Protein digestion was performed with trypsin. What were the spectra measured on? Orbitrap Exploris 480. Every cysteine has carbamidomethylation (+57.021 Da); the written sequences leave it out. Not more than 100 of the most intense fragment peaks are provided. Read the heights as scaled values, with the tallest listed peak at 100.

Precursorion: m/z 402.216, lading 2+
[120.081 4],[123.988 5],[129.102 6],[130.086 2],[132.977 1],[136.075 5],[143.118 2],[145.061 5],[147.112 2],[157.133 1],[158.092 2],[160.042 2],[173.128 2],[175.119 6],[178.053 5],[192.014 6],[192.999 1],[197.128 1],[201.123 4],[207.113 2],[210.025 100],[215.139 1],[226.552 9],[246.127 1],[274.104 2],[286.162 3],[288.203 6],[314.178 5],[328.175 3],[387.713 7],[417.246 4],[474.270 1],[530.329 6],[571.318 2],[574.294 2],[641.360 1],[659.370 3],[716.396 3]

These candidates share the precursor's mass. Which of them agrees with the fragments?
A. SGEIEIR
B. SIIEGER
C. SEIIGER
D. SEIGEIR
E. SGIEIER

Option A: SGEIEIR. Matches (b and y ions) = 8 for A, 3 for B, 3 for C, 5 for D and 5 for E.

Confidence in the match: secure
Ion assignments: 145.061 = b2, 158.092 = y1-NH3, 175.119 = y1, 274.104 = b3, 288.203 = y2, 417.246 = y3, 530.329 = y4, 641.360 = y5-H2O, 659.370 = y5, 716.396 = y6